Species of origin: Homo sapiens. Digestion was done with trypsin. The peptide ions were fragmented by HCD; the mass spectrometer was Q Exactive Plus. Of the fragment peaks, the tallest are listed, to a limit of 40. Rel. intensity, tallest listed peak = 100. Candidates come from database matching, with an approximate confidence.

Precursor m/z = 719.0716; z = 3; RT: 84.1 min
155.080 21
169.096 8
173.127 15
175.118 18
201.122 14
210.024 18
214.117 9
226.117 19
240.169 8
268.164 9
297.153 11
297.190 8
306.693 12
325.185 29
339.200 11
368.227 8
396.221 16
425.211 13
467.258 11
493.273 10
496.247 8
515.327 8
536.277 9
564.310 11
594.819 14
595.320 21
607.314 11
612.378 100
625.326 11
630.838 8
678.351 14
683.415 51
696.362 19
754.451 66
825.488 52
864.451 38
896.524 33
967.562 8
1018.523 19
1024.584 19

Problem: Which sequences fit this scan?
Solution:
1) SLAGPAGAAPAPGLGAAAAAPGALVR, 99%

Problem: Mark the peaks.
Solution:
175.12  y1 +R
515.33  y5
612.38  y6 +P
306.69  y6^2+
683.42  y7 +A
754.45  y8 +A
825.49  y9 +A
896.52  y10 +A
967.56  y11 +A
1024.58  y12 +G
201.12  b2 +SL
625.33  b8
696.36  b9 +A
864.45  b11 +PA
1018.52  b13 +PG
536.28  b7-18
607.31  b8-18
678.35  b9-18
173.13  a2
155.08  internal GP
169.10  internal PA
214.12  internal AAA
226.12  internal AGP
268.16  internal PGL
297.15  internal AGPA
325.19  internal PGLG
339.20  internal LAGP
396.22  internal PGLGA
467.26  internal PGLGAA
493.27  internal PAPGLG

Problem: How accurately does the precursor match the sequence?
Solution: The theoretical m/z is 719.0709, which gives an error of +0.9 ppm.

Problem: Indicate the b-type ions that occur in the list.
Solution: b2, b8, b9, b11 and b13.

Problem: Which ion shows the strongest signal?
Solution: m/z 612.378 is due to y6, that is, the last 6 residues (PGALVR), charge 1+.